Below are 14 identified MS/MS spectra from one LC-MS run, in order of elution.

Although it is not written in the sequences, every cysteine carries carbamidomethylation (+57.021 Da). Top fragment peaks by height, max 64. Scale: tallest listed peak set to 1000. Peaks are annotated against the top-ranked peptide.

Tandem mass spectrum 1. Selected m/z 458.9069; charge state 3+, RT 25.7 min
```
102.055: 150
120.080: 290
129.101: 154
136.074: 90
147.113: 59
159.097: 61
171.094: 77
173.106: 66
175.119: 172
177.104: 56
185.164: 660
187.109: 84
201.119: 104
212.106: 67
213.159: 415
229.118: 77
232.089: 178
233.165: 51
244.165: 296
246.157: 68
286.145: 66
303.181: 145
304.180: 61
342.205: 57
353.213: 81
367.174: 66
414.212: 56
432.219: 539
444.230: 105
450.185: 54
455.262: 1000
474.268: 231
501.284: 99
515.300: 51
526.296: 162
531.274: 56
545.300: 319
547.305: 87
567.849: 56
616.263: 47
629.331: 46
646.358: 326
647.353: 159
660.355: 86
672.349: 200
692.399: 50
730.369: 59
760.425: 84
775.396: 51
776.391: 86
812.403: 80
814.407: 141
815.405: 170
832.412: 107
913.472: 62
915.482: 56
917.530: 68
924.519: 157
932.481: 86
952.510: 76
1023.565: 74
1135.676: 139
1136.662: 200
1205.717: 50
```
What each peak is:
175.12  y1
303.18  y2
432.22  y3
545.30  y4
646.36  y5
775.40  y6
832.41  y7
213.16  b2
444.23  b4
414.21  y3-H2O
629.33  y5-NH3
814.41  y7-H2O
815.41  y7-NH3
913.47  y8-H2O
812.40  b8-H2O
185.16  a2
102.06  imm E
ID: VIACVGETLEQR (confidence 99%)
Modified residues: only the fixed ones
Backbone bonds with an ion: 9 of 11
Precursor neutral mass: 1373.699 Da
Residues the ladder does not order: V1-I2, A3-C4

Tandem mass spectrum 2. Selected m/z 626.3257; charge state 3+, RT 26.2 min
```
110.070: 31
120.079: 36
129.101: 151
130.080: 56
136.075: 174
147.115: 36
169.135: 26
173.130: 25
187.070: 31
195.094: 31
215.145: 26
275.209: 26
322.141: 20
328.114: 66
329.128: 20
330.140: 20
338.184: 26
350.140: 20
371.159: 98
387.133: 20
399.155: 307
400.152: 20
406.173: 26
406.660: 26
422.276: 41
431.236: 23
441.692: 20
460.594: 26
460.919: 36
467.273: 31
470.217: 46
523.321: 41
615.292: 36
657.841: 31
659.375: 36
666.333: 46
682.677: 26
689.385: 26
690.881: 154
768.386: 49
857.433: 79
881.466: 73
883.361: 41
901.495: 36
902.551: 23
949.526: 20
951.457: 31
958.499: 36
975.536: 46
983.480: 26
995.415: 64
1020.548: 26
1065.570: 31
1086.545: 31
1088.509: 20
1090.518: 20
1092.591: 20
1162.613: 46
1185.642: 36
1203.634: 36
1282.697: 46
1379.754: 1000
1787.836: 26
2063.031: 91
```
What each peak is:
147.12  y1
857.43  y9
958.50  y10
1185.64  y12
1282.70  y13
1379.75  y14
328.11  b3
399.16  b4
1020.55  b10
129.10  y1-H2O
901.50  b9-H2O
371.16  a4
187.07  DA internal
422.28  PPVK internal
523.32  PPVKT internal
ID: (pyro)-QTDAVPPVKTPEEAAAAAK (confidence 90%)
Modified residues: cyclisation to pyroglutamate on the N-terminus
Backbone bonds with an ion: 8 of 18
Precursor neutral mass: 1875.955 Da
Residues the ladder does not order: Q1-D3, V8-K9, P11-A18

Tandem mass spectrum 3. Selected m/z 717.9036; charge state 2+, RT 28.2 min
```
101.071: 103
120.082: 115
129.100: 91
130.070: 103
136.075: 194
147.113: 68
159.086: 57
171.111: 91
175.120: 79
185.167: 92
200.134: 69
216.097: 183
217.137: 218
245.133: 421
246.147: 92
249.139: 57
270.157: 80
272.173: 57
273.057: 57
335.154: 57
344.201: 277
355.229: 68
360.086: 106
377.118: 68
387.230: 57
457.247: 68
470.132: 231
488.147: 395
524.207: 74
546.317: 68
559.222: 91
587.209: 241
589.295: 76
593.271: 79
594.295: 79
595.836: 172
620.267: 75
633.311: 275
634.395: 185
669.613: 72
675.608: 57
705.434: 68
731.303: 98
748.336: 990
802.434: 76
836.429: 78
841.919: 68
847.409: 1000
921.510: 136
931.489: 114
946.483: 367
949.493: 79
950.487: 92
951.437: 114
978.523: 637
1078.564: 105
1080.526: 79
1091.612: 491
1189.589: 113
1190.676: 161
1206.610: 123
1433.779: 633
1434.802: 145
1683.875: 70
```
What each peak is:
147.11  y1
634.40  y5
705.43  y6
921.51  y8
978.52  y9
1091.61  y10
546.32  y10 2+
1190.68  y11
595.84  y11 2+
245.13  b2
344.20  b3
217.14  a2
1434.80  parent
136.08  imm Y
ID: MLVIGSEAPYKVK (confidence 99%)
Modified residues: none
Backbone bonds with an ion: 7 of 12
Precursor neutral mass: 1433.793 Da
Residues the ladder does not order: M1-L2, S6-E7, P9-V12

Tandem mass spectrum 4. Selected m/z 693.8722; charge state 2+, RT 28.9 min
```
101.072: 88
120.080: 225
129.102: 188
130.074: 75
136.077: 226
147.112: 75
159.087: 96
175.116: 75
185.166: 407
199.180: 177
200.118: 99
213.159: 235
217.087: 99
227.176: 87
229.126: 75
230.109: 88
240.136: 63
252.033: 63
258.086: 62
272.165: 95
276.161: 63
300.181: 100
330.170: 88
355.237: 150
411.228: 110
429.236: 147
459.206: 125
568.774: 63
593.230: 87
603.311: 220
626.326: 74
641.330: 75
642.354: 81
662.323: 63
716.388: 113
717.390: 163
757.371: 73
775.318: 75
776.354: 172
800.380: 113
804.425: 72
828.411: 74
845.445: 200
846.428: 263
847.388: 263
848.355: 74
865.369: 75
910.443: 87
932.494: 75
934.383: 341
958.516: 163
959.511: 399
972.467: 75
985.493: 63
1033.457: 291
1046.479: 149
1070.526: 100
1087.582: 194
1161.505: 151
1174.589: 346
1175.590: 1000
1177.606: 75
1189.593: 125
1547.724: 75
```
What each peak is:
147.11  y1
276.16  y2
603.31  y6
716.39  y7
845.45  y8
958.52  y9
1087.58  y10
1174.59  y11
213.16  b2
429.24  b4
129.10  y1-H2O
330.17  y3-NH3
828.41  y8-NH3
1070.53  y10-NH3
411.23  b4-H2O
185.17  a2
459.21  SELE internal
ID: LVSELEINAAAEK (confidence 90%)
Modified residues: none
Backbone bonds with an ion: 8 of 12
Species: Cucumis melo
Precursor neutral mass: 1385.730 Da
Residues the ladder does not order: L1-V2, N8-A11

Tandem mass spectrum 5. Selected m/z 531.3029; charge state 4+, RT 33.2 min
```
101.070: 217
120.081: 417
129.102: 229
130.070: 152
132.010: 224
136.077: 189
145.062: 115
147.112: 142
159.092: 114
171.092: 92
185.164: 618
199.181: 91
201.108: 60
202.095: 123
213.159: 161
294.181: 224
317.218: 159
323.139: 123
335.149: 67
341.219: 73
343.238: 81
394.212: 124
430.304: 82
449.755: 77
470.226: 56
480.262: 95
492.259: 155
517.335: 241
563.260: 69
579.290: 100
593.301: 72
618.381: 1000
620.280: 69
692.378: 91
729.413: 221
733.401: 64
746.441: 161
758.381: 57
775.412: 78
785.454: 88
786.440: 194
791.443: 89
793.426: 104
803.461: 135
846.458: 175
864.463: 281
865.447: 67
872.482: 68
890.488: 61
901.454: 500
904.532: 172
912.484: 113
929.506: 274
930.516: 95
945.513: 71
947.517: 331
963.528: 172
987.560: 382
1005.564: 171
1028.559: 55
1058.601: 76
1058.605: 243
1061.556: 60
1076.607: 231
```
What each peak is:
147.11  y1
317.22  y3
430.30  y4
517.34  y5
618.38  y6
746.44  y7
803.46  y8
890.49  y9
947.52  y10
213.16  b2
341.22  b3
791.44  b7
904.53  b8
1005.56  b9
1076.61  b10
129.10  y1-H2O
729.41  y7-NH3
785.45  y8-H2O
786.44  y8-NH3
872.48  y9-H2O
929.51  y10-H2O
987.56  b9-H2O
1058.60  b10-H2O
185.16  a2
145.06  GS internal
101.07  imm Q
930.52  y10-H2O 13C
ID: LVQIEHALTAVGSGQTSLGIK (confidence 99%)
Modified residues: none
Backbone bonds with an ion: 15 of 20
Species: Cucumis melo
Precursor neutral mass: 2121.182 Da
Residues the ladder does not order: L1-V2, I4-A7, G19-I20

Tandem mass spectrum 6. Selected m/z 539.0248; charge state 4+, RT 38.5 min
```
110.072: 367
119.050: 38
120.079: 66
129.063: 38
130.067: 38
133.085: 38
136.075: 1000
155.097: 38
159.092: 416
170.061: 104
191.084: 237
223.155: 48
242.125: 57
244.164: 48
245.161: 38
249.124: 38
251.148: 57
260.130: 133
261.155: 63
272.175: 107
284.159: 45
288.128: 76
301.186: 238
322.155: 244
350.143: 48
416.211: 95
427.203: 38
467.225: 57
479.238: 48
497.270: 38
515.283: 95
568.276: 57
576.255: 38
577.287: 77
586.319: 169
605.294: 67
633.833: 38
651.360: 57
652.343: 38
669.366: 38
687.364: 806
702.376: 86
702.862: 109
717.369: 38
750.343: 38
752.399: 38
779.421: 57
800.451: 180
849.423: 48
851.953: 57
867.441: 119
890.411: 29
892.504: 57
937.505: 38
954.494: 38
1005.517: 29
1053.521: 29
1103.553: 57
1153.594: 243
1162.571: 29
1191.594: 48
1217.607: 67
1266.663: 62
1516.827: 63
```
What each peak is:
244.16  y2
301.19  y3
416.21  y4
515.28  y5
586.32  y6
687.36  y7
800.45  y8
937.51  y9
1153.59  y11
577.29  y11 2+
1266.66  y12
633.83  y12 2+
702.38  y13 2+
1516.83  y14
851.95  y15 2+
284.16  y3-NH3
497.27  y5-H2O
669.37  y7-H2O
322.16  a2
223.16  IH-CO internal
251.15  IH internal
467.23  HITD internal
110.07  imm H
136.08  imm Y
159.09  imm W
ID: YWTWIHITDHITAVDGPK (confidence 99%)
Modified residues: none
Backbone bonds with an ion: 13 of 17
Species: Cucumis melo
Precursor neutral mass: 2152.070 Da
Residues the ladder does not order: Y1-T3, T8-D9, P17-K18

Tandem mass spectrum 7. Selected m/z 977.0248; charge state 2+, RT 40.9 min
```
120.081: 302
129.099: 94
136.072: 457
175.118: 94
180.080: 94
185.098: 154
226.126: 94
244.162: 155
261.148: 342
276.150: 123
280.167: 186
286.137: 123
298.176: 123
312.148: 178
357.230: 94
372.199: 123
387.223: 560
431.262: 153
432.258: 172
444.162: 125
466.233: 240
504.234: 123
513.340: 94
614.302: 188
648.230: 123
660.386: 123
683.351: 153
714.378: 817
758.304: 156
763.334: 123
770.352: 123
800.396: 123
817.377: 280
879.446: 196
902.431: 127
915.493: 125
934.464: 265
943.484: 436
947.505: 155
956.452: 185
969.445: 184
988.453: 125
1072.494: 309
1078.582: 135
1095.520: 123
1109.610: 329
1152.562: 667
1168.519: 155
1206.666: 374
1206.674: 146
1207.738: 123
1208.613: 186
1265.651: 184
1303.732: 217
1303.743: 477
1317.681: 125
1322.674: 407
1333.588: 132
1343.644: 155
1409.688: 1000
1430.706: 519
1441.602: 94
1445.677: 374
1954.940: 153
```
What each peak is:
175.12  y1
466.23  y3
1152.56  y10
1265.65  y11
1322.67  y12
1409.69  y13
431.26  b4
120.08  imm F
ID: LFLGLSGLGTDAQTLYQR (confidence 90%)
Modified residues: none
Backbone bonds with an ion: 7 of 17
Precursor neutral mass: 1952.035 Da
Residues the ladder does not order: L1-G4, G9-L15, Y16-Q17

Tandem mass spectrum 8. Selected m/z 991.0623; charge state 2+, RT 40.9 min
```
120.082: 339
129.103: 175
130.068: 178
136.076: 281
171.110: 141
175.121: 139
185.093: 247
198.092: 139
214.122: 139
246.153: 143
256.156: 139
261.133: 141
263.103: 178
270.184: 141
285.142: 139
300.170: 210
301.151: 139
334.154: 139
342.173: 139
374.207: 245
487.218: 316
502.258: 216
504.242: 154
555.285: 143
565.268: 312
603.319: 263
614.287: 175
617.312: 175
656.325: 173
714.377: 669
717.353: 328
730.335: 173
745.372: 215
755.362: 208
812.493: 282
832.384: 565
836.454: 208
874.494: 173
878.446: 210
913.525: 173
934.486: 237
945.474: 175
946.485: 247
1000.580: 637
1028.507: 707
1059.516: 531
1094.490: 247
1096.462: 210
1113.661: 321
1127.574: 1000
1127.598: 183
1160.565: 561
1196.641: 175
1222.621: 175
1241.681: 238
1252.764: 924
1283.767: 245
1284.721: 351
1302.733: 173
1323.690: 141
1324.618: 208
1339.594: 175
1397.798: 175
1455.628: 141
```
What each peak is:
175.12  y1
812.49  y8
1000.58  y10
1113.66  y11
1283.77  y13
1397.80  y14
300.17  b2
ID: IWVGQNGLLSTPAVSAVIR (confidence 90%)
Modified residues: none
Backbone bonds with an ion: 7 of 18
Species: Cucumis melo
Precursor neutral mass: 1980.110 Da
Residues the ladder does not order: I1-W2, V3-Q5, G7-L8, S10-T11, P12-I18

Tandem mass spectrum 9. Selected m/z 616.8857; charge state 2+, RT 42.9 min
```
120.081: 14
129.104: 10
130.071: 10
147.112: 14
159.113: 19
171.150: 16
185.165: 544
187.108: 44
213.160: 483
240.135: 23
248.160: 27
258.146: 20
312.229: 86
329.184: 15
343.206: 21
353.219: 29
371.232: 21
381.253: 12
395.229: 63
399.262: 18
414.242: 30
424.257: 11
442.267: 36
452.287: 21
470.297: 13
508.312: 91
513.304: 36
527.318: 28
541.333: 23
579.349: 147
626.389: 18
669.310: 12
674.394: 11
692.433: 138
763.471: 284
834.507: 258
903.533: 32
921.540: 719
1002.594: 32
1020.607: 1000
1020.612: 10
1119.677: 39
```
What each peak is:
147.11  y1
248.16  y2
395.23  y3
508.31  y4
579.35  y5
692.43  y6
763.47  y7
834.51  y8
921.54  y9
1020.61  y10
1119.68  y11
213.16  b2
312.23  b3
399.26  b4
470.30  b5
541.33  b6
903.53  y9-H2O
1002.59  y10-H2O
381.25  b4-H2O
452.29  b5-H2O
185.17  a2
159.11  VS-CO internal
187.11  VS internal
240.14  VSA-H2O internal
258.15  VSA internal
329.18  VSAA internal
120.08  imm F
ID: LVVSAAIALFTK (confidence 99%)
Modified residues: none
Backbone bonds with an ion: 11 of 11
Species: Cucumis melo
Precursor neutral mass: 1231.757 Da
Residues the ladder does not order: none

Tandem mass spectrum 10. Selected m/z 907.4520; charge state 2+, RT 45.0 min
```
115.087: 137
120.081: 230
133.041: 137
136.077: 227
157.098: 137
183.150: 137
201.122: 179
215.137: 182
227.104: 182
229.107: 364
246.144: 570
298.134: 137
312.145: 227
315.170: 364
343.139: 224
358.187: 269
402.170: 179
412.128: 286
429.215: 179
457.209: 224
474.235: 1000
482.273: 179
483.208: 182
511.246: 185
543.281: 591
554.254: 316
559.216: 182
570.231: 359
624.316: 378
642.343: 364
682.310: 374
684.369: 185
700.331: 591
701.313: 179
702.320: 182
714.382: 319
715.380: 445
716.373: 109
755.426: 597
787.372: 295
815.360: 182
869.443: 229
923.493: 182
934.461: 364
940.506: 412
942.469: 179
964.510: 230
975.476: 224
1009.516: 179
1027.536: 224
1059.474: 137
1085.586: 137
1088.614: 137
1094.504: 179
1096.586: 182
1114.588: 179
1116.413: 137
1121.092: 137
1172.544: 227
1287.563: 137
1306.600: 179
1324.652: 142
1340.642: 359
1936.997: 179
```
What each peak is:
246.14  y2
474.24  y4
700.33  y6
1059.47  y10
1172.54  y11
543.28  b5
642.34  b6
755.43  b7
940.51  b9
1027.54  b10
457.21  y4-NH3
298.13  b3-NH3
1009.52  b10-H2O
201.12  SL internal
227.10  PE internal
343.14  PMN internal
ID: NSLLDVLNASSPEPMNI (confidence 99%)
Modified residues: none
Backbone bonds with an ion: 8 of 16
Precursor neutral mass: 1812.889 Da
Residues the ladder does not order: N1-D5, N8-A9, P12-E13, P14-M15, N16-I17

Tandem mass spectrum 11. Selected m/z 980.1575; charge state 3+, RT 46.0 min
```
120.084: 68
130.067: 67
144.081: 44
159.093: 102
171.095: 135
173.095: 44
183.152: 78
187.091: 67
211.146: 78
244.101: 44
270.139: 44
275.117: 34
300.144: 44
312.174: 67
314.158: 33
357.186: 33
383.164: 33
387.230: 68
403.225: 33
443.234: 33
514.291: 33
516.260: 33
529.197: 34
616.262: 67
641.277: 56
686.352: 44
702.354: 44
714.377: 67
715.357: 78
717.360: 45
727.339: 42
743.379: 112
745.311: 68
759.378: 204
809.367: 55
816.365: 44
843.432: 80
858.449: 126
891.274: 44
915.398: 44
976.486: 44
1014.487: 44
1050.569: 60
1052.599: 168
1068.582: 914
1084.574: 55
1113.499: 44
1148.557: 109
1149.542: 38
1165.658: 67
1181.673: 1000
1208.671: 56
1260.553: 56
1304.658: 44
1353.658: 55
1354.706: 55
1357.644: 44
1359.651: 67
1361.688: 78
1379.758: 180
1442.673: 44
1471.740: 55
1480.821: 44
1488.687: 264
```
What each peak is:
403.23  y3
686.35  y5
743.38  y6
1052.60  y9
1165.66  y10
1260.55  b11
1359.65  b12
1488.69  b13
1353.66  y23-NH3 2+
529.20  b5-NH3
727.34  b7-NH3
159.09  imm W
ID: TNSGWVVHTYDVEVWLPLVGPWEVR (confidence 90%)
Modified residues: none
Backbone bonds with an ion: 8 of 24
Species: Cucumis melo
Precursor neutral mass: 2937.451 Da
Residues the ladder does not order: T1-D11, V14-W15, P17-V19, P21-W22, E23-R25

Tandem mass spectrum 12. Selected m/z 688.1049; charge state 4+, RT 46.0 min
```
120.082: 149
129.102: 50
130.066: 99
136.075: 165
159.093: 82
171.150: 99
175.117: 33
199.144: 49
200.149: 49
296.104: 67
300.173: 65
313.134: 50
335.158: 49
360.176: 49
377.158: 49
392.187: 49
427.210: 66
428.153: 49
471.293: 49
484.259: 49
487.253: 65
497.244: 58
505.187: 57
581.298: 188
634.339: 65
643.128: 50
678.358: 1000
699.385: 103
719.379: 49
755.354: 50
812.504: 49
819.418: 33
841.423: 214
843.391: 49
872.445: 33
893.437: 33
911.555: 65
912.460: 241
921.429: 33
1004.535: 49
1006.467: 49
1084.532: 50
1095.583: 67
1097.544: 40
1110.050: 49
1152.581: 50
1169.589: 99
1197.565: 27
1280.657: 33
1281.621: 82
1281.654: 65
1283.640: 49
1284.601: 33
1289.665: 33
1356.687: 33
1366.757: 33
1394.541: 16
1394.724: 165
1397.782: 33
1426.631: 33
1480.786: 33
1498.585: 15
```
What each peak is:
175.12  y1
581.30  y5
678.36  y6
841.42  y7
912.46  y8
1169.59  y11
199.14  b2
1095.58  b10
1281.65  b11
1394.72  b12
819.42  b14 2+
1152.58  y11-NH3
171.15  a2
300.17  LW internal
120.08  imm F
136.08  imm Y
159.09  imm W
ID: VVNTNAVHM(ox)LWIWGSLAYPFTSAR (confidence 90%)
Modified residues: oxidation on M9
Backbone bonds with an ion: 11 of 23
Species: Cucumis melo
Precursor neutral mass: 2748.390 Da
Residues the ladder does not order: N3-L10, S15-L16, F20-A23

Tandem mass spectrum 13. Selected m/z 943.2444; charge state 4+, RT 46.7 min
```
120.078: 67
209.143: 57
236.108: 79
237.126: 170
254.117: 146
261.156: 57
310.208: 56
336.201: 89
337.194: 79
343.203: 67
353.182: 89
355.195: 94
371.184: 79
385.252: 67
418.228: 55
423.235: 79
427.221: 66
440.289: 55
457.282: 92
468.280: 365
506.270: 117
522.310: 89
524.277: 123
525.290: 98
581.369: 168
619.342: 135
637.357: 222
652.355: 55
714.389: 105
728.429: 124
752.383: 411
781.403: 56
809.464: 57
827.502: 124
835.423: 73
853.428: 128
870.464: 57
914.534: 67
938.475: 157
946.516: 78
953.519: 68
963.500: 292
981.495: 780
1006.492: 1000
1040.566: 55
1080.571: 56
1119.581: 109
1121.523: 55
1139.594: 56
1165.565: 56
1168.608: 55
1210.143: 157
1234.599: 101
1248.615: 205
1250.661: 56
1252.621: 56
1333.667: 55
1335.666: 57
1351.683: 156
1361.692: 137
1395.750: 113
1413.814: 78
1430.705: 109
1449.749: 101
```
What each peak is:
385.25  y3
522.31  y4
1006.49  y8
1119.58  y9
1248.62  y10
1361.69  y11
1210.14  y22 2+
336.20  b3
423.24  b4
524.28  b5
637.36  b6
752.38  b7
853.43  b8
427.22  b8 2+
981.50  b9
1165.57  b11
1252.62  b12
1351.68  b13
1250.66  y23-H2O 2+
506.27  b5-H2O
619.34  b6-H2O
835.42  b8-H2O
963.50  b9-H2O
1234.60  b12-H2O
1333.67  b13-H2O
1430.71  b14-H2O
1080.57  b21-H2O 2+
209.14  a2
261.16  IF internal
355.20  PGSI internal
468.28  PGSIL internal
120.08  imm F
ID: HVVSTIDTQPSSVPGSILIFVSGSIEIPEEEHPLR (confidence 90%)
Modified residues: none
Backbone bonds with an ion: 16 of 34
Species: Cucumis melo
Precursor neutral mass: 3768.948 Da
Residues the ladder does not order: H1-V3, P10-S11, P14-S24, P28-E31, P33-R35

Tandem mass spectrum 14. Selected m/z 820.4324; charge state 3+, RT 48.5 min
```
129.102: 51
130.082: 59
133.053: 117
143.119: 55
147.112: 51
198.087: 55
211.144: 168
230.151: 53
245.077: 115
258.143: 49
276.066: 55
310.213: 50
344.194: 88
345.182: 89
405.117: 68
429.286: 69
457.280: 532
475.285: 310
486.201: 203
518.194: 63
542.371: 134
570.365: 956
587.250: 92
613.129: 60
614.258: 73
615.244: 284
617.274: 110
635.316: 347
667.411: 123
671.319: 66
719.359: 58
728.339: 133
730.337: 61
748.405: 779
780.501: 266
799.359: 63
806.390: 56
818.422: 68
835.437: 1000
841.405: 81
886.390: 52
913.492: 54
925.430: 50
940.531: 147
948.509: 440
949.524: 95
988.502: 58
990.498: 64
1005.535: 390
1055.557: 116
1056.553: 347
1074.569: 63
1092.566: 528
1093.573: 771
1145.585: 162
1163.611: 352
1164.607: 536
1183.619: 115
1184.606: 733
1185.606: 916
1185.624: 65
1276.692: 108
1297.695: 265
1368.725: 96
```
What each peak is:
147.11  y1
475.29  y5
635.32  y6
748.41  y7
835.44  y8
948.51  y9
1005.54  y10
1092.57  y11
1163.61  y12
1276.69  y13
211.14  b2
310.21  b3
457.28  b4
570.37  b5
667.41  b6
780.50  b7
940.53  b8
1055.56  b9
1183.62  b10
129.10  y1-H2O
988.50  y10-NH3
1074.57  y11-H2O
1145.59  y12-H2O
1164.61  y22-H2O 2+
429.29  a4
542.37  a5
258.14  SGI internal
276.07  CD internal
344.19  PVF internal
486.20  PLCD internal
614.26  PLCDQ internal
ID: LPVFLPLCDQLASGISLCGGTIK (confidence 90%)
Modified residues: only the fixed ones
Backbone bonds with an ion: 18 of 22
Species: Cucumis melo
Precursor neutral mass: 2458.275 Da
Residues the ladder does not order: L1-P2, G19-I22

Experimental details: This sample is of Cucumis melo var. momordica origin. The sample: material: phloem sap extracellular vesicles. The protease used was trypsin. Tandem mass spectra were obtained on TripleTOF 5600.